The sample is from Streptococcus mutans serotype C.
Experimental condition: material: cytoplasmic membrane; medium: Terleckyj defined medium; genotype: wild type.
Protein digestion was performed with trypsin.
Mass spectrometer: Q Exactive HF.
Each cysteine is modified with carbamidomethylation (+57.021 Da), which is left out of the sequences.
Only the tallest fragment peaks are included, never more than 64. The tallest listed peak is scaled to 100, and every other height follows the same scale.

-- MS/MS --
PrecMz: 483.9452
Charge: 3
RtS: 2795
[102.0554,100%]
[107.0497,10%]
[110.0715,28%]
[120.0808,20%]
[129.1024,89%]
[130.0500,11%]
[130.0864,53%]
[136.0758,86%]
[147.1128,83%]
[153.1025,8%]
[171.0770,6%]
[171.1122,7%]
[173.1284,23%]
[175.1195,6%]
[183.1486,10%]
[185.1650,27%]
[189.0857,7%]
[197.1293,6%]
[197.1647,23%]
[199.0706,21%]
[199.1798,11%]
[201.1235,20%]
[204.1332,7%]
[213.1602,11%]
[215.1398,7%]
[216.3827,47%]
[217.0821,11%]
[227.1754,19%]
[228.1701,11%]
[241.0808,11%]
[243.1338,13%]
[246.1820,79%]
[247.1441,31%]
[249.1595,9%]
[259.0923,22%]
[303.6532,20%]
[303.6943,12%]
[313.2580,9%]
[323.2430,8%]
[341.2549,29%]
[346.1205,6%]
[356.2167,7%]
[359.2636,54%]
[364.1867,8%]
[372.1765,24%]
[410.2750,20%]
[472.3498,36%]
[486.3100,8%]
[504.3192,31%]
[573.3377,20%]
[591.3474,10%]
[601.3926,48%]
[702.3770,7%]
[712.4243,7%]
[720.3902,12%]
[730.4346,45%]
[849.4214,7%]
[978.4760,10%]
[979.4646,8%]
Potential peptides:
  KVLYSEEEIIVK, 99%
Molecular formula: C67H112N14O21; Matched intensity: 75%; Cleavages seen: 10 of 11; Source protein: Hypoxanthine-guanine phosphoribosyltransferase (hpt, Q8DWM8); Position in protein: 8-19; Precursor neutral mass: 1448.814 Da; Residues whose order the peaks leave open: K1-V2
Matched peaks:
102.06: Imm-E
129.10: y1-H2O
130.09: y1-NH3
136.08: Imm-Y
147.11: y1
185.17: int(VL-CO)
189.09: int(SE-CO)
199.07: int(SE-H2O)
199.18: int(II-CO)
213.16: int(VL)
215.14: int(EI-CO)
217.08: int(SE)
227.18: int(II)
228.17: b2
241.08: int(EE-H2O)
243.13: int(EI)
246.18: y2
259.09: int(EE)
313.26: a3
323.24: b3-H2O
341.25: b3
356.22: int(EII)
359.26: y3
364.19: int(LYS)
372.18: int(EEI)
472.35: y4
486.31: b4-H2O
504.32: b4
573.34: b5-H2O
591.35: b5
601.39: y5
702.38: b6-H2O
712.42: y6-H2O
720.39: b6
730.43: y6
978.48: b8